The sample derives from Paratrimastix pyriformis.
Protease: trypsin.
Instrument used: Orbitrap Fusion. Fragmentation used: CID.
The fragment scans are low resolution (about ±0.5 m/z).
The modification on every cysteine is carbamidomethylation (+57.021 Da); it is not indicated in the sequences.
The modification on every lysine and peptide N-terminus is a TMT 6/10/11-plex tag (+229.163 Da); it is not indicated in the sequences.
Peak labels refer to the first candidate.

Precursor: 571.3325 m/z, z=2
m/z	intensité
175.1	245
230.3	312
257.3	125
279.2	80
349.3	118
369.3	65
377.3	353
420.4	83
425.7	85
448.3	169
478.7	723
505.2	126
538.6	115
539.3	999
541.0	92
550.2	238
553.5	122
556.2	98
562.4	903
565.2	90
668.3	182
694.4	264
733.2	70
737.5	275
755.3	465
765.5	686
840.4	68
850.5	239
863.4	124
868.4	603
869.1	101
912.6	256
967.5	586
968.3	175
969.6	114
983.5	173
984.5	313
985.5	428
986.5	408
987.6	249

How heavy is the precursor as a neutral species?
Neutral mass: 1140.650 Da; formula: (m/z − 1.00728) × 2.

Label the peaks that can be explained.
562.4 is p-H2O 2+; 765.5 is y7; 868.4 is b6; 967.5 is b7; 755.3 is b5; 377.3 is b1; 737.5 is b5-H2O; 694.4 is y6; 175.1 is y1; 850.5 is b6-H2O; 668.3 is b4; 968.3 is b7 M+1; 448.3 is b2; 505.2 is b3; 349.3 is a1; 420.4 is a2; 840.4 is a6; 369.3 is y3-H2O

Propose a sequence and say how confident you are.
FAGYSIVR - confident, 99%